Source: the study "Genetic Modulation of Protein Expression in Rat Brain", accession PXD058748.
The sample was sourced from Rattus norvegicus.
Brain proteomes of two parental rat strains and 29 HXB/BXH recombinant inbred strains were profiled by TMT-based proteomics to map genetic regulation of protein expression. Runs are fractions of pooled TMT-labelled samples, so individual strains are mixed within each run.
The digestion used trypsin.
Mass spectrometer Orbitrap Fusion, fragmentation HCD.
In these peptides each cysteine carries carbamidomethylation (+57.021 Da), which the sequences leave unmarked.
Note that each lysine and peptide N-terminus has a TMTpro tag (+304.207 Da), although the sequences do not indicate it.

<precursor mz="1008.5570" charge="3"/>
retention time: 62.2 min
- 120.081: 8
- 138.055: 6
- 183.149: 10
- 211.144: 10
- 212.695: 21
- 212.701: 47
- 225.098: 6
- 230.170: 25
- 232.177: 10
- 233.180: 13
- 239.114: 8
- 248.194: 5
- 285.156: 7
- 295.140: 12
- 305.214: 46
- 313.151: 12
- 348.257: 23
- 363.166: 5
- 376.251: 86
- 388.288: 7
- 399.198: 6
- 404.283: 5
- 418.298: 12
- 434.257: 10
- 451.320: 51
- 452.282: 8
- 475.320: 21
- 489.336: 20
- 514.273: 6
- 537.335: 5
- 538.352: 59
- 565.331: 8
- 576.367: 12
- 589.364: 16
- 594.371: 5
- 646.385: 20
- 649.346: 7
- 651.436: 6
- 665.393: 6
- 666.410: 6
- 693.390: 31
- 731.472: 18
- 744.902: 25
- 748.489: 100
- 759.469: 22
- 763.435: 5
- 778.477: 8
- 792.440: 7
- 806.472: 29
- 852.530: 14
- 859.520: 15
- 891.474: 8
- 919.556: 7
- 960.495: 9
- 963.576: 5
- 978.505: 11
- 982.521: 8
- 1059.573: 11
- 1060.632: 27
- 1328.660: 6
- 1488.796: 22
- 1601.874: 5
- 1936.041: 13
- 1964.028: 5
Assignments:
120.081 F immonium
183.149 internal-PL-CO
211.144 internal-PL
295.140 internal-QPS-H2O
305.214 tag ion
313.151 internal-QPS
348.257 a1
363.166 internal-SFQ
376.251 b1
451.320 y1
489.336 b2
538.352 y2
576.367 b3
651.436 y3
744.902 b12(2+)
748.489 y4
792.440 b5
859.520 y5-NH3
963.576 y6
982.521 b16(2+)
1059.573 b8-NH3
1060.632 y7
1488.796 b12
1601.874 b13
1936.041 a16
1964.028 b16
Leading candidate: AISSEGARPTVDLSFQPSQPLSK
Certainty: very high
PTMs: only the fixed ones
Molecular formula: C121[13C]14H221N31[15N]4O42
Calculated monoisotopic mass: 3022.6584 Da
Error: -3.1 ppm
Bonds covered: 12 of 22
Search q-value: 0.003
Source protein: Tuberin (Tsc2, P49816)
Organism: Rattus norvegicus
Neutral mass: 3022.649 Da
Order not fixed by the main ion series: S4-E5, G6-D12, S14-Q16, S18-Q19